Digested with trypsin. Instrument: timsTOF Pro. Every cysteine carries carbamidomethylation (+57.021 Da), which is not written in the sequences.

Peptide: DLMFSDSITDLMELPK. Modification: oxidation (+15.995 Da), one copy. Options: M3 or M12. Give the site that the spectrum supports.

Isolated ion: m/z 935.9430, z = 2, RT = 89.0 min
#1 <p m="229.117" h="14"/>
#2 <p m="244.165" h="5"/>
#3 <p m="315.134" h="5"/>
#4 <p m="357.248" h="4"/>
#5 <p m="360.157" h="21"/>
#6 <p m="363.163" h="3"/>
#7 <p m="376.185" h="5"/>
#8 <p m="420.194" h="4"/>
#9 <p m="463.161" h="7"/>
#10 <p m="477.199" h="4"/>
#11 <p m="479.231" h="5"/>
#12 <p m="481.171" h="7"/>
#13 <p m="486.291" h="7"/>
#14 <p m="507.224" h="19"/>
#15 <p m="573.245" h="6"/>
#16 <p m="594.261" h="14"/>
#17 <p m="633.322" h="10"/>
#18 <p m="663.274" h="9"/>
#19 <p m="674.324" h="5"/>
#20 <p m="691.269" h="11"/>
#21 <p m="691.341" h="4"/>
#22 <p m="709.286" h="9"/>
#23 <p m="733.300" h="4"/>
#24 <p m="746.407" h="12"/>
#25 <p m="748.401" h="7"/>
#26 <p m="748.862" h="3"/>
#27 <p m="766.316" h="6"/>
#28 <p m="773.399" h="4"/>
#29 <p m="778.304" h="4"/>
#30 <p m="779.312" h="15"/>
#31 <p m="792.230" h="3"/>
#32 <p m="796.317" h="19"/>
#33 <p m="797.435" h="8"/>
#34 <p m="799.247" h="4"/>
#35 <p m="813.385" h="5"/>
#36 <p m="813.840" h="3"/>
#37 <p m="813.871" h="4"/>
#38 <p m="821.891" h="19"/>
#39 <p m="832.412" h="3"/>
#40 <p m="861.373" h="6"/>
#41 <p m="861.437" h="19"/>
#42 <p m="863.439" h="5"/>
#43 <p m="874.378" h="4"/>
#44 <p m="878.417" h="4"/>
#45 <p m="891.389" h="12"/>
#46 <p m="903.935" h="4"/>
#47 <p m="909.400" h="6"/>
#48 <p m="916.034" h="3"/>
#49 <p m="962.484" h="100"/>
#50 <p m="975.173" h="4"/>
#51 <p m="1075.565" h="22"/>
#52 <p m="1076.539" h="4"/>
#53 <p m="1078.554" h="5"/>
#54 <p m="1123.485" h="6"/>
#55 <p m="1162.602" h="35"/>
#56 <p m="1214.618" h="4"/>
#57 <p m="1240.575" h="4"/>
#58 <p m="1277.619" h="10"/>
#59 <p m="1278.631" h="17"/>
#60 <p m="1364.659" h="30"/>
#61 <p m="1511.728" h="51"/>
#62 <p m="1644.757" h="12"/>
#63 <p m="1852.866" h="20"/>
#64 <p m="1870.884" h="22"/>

With the modification at M12, the peptide reads DLMFSDSITDLM[Oxidation]ELPK. Ion evidence (y8 at 962.484, y10 at 1162.602 and y13 at 1511.728) fits M12, not M3.

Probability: 99%
Identified fragments: {"b2": 229.117, "y2": 244.165, "y3": 357.248, "b3": 360.157, "internal-TDLM[Oxidation]": 477.199, "a4": 479.231, "internal-MFSD": 481.171, "y4": 486.291, "b4": 507.224, "b5": 594.261, "y5": 633.322, "y12-17^2": 674.324, "b6-18": 691.269, "b6": 709.286, "y6": 746.407, "b7-18": 778.304, "b7": 796.317, "y7-64": 797.435, "y14^2": 821.891, "y7": 861.437, "y15^2": 878.417, "b8-18": 891.389, "b8": 909.400, "y8": 962.484, "y9": 1075.565, "y10": 1162.602, "y11": 1277.619, "y12": 1364.659, "y13": 1511.728, "prec": 1870.884}